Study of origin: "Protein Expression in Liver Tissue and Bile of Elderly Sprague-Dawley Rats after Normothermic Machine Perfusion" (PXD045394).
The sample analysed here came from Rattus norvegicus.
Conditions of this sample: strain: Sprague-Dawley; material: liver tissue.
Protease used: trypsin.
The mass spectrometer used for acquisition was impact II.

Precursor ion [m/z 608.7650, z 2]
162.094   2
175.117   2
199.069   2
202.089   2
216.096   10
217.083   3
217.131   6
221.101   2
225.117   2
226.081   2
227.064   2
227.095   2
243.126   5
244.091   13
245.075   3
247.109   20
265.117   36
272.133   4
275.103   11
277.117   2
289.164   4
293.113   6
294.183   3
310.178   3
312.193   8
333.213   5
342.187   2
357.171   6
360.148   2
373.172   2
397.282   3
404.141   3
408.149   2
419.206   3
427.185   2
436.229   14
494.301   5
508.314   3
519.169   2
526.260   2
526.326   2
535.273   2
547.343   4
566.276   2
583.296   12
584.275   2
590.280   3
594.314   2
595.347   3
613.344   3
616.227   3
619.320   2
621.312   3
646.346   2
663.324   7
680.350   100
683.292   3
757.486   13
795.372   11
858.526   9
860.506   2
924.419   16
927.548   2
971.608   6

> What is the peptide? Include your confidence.
- EYEDPFFNR 99%

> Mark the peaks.
mz,ion
680.350,y5
265.117,a2
924.419,y7
436.229,y3
583.296,y4
275.103,b2-H2O
795.372,y6
663.324,y5-NH3
293.113,b2
289.164,y2
272.133,y2-NH3
616.227,b5-H2O
419.206,y3-NH3
245.075,internal-ED
404.141,b3-H2O
217.083,internal-ED-CO
566.276,y4-NH3
175.117,y1
227.064,internal-ED-H2O
519.169,b4-H2O

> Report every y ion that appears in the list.
y1, y2, y3, y4, y5, y6 and y7.

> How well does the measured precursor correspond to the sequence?
Calculation gives m/z 608.7671, hence an error of -3.5 ppm.

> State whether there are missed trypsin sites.
None.

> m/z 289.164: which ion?
At m/z 289.164: y2, corresponding to the last 2 residues (NR), charge 1+.